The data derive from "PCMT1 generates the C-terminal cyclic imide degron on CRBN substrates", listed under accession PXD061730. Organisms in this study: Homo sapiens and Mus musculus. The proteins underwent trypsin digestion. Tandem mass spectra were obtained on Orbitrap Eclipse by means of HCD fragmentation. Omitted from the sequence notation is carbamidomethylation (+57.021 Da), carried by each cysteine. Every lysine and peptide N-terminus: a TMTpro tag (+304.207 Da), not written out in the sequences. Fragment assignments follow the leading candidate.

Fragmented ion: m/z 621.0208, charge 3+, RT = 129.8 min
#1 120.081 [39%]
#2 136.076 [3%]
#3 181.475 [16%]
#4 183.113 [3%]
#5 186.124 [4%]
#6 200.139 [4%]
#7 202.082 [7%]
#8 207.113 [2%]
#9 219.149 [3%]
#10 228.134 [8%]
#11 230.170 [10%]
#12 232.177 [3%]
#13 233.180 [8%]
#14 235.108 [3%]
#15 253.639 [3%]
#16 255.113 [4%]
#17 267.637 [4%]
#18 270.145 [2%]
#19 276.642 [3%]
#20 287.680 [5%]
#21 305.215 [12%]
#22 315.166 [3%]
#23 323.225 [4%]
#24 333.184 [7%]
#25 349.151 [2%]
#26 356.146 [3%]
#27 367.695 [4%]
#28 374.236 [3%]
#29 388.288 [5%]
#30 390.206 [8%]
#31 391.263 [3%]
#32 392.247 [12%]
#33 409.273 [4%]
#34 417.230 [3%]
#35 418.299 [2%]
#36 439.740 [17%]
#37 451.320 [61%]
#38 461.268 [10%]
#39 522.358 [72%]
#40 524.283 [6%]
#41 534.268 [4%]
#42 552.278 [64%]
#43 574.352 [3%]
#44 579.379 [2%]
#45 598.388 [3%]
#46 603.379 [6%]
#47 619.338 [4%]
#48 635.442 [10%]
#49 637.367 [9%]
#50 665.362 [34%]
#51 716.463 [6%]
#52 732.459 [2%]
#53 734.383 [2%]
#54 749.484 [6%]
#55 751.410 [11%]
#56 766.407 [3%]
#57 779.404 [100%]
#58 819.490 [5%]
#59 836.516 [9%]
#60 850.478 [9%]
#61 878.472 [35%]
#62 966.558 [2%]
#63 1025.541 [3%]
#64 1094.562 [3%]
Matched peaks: 451.320 y1 +K | 522.358 y2 +A | 635.442 y3 +L | 749.484 y4 +N | 836.516 y5 +S | 392.247 b1 +S | 552.278 b2 +C | 665.362 b3 +L | 779.404 b4 +N | 878.472 b5 +V | 1025.541 b6 +F | 732.459 y4-NH3 | 819.490 y5-NH3 | 966.558 y6-NH3 | 534.268 b2-H2O | 1094.562 b7-H2O | 524.283 a2 | 637.367 a3 | 751.410 a4 | 850.478 a5 | 200.139 int(LN-CO) | 202.082 int(SN) | 207.113 int(FS-CO) | 228.134 int(LN) | 235.108 int(FS) | 315.166 int(SNL) | 349.151 int(FSN) | 120.081 immonium F | 305.215 cleaved tag
Match: SCLNVFSNLAK, 99%
Calculated monoisotopic mass: 1860.0424 Da | Precursor mass error: -1.0 ppm | Intensity explained: 76% | Bonds covered: 10 of 10 | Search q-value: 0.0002 | Source protein: Intermembrane lipid transfer protein VPS13C (Vps13c, Q8BX70) | Protein positions: 2389-2399 | Protein's organism: Mus musculus